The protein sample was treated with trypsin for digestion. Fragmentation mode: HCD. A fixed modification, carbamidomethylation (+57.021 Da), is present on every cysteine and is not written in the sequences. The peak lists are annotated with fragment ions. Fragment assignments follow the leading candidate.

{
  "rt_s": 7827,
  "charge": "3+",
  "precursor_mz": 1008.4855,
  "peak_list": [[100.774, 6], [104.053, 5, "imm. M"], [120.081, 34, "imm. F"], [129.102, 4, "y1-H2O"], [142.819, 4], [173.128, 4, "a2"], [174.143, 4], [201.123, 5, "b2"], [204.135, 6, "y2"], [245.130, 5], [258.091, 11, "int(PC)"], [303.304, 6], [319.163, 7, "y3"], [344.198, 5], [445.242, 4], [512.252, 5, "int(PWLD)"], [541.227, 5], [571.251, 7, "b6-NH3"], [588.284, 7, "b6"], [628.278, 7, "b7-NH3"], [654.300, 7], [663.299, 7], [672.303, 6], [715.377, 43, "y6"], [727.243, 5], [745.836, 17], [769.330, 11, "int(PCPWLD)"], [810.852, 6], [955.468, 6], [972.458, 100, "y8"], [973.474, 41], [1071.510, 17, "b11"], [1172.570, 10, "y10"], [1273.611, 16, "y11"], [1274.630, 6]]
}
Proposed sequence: LSMANAGPNTNGSQFFITTVPCPWLDGK
Estimated confidence: fairly high
Modifications: only the fixed ones
Molecular formula: C134H203N35O41S2
Precursor error: +1.0 ppm
Explained intensity: 69%
Bond coverage: 9 of 27
Neutral mass: 3022.435 Da
Peptide ends: one end was not made by the enzyme